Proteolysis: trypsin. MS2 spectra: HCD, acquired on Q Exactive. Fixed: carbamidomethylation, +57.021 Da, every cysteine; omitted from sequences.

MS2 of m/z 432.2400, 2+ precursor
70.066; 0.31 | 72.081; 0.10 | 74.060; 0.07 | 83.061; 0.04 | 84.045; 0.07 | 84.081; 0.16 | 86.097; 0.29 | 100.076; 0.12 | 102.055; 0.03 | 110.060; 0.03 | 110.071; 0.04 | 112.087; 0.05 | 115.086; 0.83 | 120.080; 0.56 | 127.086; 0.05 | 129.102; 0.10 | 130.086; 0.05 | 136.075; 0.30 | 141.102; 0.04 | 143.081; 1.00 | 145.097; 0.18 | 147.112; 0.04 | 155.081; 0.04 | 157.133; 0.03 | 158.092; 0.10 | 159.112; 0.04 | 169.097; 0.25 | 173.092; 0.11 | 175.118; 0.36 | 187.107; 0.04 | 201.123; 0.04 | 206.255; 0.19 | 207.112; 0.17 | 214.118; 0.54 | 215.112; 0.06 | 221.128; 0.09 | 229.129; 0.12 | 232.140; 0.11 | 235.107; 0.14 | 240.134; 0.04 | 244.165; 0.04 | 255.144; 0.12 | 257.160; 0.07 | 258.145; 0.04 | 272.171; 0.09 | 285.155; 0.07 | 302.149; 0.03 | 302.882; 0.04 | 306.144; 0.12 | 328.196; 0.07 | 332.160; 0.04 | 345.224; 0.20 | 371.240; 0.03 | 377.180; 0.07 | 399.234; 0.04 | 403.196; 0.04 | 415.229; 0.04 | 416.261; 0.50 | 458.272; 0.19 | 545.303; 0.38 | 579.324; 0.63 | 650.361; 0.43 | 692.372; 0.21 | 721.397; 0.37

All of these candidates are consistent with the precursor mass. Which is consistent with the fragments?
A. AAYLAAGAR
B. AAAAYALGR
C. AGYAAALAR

Result: B, AAAAYALGR. Totals of matched b and y ions: 4 for A, 10 for B and 1 for C.

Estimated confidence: 0.99
Fragment ions: 143.081 (b(2)+), 115.086 (a(2)+), 579.324 (y(5)+), 214.118 (b(3)+), 416.261 (y(4)+), 650.361 (y(6)+), 721.397 (y(7)+), 175.118 (y(1)+), 136.075 (imm Y), 86.097 (imm L/I), 345.224 (y(3)+), 207.112 (int(AY-CO)), 235.107 (int(AY)), 306.144 (int(AAY)), 232.140 (y(2)+), 158.092 (y(1)-NH3+), 257.160 (a(4)+), 328.196 (y(3)-NH3+), 377.180 (int(AAAY)), 285.155 (b(4)+), 215.112 (y(2)-NH3+), 112.087 (imm R-NH3), 399.234 (y(4)-NH3+)